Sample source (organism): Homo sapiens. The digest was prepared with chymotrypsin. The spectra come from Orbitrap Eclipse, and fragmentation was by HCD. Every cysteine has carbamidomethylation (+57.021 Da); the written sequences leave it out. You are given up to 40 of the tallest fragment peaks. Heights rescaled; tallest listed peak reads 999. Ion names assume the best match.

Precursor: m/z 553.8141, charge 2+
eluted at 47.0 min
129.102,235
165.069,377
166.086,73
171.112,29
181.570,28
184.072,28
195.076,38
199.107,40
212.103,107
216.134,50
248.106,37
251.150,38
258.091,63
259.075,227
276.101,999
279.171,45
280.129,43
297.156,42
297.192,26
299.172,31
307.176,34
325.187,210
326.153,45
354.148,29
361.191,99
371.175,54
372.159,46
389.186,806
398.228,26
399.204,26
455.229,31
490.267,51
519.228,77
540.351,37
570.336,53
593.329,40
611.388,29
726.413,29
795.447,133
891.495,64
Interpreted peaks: 166.086 = y1 | 199.107 = b2-NH3 | 216.134 = b2 | 593.329 = y5 | 891.495 = y9
Peptide call: SKGAAVKLADF (confidence 25%)